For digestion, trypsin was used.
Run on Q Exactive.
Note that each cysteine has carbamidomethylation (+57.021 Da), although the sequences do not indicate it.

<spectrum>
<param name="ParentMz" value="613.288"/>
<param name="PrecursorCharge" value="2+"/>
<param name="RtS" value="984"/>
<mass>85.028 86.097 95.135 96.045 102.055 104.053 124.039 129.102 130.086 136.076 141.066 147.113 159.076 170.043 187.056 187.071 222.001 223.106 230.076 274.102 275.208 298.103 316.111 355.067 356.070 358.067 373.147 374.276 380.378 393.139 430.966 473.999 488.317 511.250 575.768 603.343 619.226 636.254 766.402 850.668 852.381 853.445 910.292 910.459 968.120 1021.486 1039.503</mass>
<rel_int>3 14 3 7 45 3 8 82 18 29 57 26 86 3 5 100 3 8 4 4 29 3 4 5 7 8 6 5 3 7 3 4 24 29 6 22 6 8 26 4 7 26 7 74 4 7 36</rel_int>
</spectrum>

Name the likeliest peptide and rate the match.
GEEGSYDNVKK (confidence 99%)

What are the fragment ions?
b2 187.071 | a2 159.076 | y1-H2O 129.102 | y8 910.459 | E immonium 102.055 | y9 1039.503 | Y immonium 136.076 | y2 275.208 | y9-H2O^2+ 511.250 | y1 147.113 | y6 766.402 | y7 853.445 | y4 488.317 | y5 603.343 | y1-NH3 130.086 | y9-H2O 1021.486 | internal YDN 393.139 | y10-H2O^2+ 575.768 | y3 374.276 | internal DN 230.076 | b3 316.111 | internal EGS 274.102 | b3-H2O 298.103